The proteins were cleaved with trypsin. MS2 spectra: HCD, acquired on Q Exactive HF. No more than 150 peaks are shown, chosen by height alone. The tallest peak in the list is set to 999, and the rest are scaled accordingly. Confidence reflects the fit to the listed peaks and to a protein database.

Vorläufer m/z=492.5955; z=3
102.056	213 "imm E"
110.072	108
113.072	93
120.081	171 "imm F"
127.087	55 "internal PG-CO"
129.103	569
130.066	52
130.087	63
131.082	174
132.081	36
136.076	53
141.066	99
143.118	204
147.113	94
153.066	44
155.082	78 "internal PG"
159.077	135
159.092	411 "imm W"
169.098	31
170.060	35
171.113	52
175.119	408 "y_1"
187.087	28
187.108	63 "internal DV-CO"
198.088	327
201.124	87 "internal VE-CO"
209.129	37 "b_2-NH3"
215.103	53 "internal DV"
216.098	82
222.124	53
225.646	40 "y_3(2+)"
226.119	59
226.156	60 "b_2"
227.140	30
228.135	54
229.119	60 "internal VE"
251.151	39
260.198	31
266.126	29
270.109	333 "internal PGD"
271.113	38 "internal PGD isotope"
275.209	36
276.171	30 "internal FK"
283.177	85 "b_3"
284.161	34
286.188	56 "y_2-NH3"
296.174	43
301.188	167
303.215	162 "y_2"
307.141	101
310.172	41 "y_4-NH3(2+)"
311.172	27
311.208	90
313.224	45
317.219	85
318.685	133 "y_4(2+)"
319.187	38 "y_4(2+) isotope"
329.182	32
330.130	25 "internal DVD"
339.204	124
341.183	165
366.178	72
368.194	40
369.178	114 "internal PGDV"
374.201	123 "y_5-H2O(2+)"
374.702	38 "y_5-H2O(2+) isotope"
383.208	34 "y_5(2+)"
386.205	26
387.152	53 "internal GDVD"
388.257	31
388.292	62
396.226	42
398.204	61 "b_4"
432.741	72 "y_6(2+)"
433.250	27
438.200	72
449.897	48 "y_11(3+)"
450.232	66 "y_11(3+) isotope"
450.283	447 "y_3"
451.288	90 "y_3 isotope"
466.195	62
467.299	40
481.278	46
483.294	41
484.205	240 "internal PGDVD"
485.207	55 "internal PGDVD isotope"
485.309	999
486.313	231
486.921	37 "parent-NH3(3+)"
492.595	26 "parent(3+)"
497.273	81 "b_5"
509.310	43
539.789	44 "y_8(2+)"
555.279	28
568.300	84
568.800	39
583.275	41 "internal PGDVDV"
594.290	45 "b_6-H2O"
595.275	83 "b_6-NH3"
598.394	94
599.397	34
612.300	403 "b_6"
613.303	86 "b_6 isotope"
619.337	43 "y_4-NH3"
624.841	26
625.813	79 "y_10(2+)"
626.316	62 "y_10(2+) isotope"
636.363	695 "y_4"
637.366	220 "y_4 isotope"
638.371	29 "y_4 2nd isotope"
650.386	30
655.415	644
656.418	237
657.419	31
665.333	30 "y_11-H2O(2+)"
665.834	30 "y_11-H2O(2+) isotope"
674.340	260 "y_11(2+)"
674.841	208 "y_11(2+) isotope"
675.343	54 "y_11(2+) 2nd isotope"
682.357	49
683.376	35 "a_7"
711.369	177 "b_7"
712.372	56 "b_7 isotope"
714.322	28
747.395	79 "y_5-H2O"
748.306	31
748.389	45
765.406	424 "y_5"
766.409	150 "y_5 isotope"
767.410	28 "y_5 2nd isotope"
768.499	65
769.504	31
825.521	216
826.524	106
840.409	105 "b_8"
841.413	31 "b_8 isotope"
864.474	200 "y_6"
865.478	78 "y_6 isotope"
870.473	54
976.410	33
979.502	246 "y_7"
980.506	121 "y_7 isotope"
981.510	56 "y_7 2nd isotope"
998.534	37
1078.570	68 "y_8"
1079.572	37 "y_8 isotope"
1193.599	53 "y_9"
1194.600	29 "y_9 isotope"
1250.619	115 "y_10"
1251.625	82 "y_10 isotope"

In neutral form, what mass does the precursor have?
It comes to 1474.765 Da, via (m/z − 1.00728) × 3.

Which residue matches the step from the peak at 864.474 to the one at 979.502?
Gap: 115.028 | Match: aspartate (D) | Residue mass: 115.027

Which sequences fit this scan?
KPGDVDVEWFKR [0.99]